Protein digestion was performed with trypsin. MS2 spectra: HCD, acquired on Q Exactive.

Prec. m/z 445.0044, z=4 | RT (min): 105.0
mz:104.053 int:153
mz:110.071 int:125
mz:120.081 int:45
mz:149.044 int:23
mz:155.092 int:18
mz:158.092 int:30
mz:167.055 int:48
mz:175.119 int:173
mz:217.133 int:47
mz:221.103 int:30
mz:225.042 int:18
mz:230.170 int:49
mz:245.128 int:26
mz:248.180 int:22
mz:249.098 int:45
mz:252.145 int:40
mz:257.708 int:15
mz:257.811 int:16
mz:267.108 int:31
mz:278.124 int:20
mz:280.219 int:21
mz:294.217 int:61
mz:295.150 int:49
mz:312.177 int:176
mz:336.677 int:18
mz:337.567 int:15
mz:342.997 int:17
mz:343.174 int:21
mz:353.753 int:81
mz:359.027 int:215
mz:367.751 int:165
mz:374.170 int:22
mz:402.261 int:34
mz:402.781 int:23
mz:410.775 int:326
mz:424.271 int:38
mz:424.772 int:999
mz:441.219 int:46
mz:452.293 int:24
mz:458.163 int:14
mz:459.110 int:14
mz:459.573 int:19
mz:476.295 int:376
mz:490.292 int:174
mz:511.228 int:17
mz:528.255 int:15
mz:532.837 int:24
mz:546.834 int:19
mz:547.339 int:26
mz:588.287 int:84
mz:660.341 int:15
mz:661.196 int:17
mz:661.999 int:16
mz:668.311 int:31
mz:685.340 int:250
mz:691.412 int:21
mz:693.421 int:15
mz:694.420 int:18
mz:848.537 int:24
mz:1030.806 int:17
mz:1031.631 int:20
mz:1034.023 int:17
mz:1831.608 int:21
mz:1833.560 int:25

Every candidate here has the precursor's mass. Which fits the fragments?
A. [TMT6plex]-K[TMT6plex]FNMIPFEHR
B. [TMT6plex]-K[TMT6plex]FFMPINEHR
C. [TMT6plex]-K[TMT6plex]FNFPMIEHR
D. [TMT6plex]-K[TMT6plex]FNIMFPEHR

Final answer: A, [TMT6plex]-K[TMT6plex]FNMIPFEHR. A count of matched b and y ions gives 12 for A, 5 for B, 10 for C and 10 for D.

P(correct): 99%
Fragment annotation: imm(M) = 104.05, imm(H) = 110.07, imm(F) = 120.08, y1-NH3 = 158.09, y1 = 175.12, int PF-CO = 217.13, tag ion = 230.17, int PF = 245.13, int EH-H2O = 249.10, int EH = 267.11, b1++ = 294.22, y2-NH3 = 295.15, y2 = 312.18, y5++ = 343.17, b2++ = 367.75, int PFE = 374.17, b3++ = 424.77, y3 = 441.22, b4++ = 490.29, int PFEH = 511.23, b5++ = 546.83, b5++ isotope = 547.34, y4 = 588.29, y5-NH3 = 668.31, y5 = 685.34, b3 = 848.54